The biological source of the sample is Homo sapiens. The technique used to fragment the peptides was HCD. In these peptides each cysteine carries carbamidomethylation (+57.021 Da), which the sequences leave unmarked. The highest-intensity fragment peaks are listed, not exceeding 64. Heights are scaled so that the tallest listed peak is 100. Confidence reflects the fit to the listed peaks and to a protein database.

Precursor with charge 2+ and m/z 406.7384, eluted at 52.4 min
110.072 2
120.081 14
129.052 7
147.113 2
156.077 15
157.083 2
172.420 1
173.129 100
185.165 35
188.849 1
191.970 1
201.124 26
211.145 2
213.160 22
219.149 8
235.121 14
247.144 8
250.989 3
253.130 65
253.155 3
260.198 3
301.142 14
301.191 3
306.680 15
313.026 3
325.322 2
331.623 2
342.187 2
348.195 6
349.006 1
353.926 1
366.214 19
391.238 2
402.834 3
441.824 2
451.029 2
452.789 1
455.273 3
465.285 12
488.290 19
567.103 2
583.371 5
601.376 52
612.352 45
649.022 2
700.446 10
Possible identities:
- SLFVLPH | confident
Modified residues: none; Formula: C40H61N9O9; Precursor mass error: +3.7 ppm; Cleavages seen: 5 of 6; Protein: Trafficking protein particle complex subunit 11 (TRAPPC11, Q7Z392); Organism: Homo sapiens; Observed mass: 811.462 Da
Labelled peaks: 110.07 is immonium H; 120.08 is immonium F; 156.08 is y1; 173.13 is a2; 185.17 is int(VL-CO); 201.12 is b2; 211.15 is int(LP); 213.16 is int(VL); 219.15 is int(FV-CO); 235.12 is y2-H2O; 247.14 is int(FV); 253.13 is y2; 306.68 is y5^2; 348.20 is b3; 366.21 is y3; 465.29 is y4; 612.35 is y5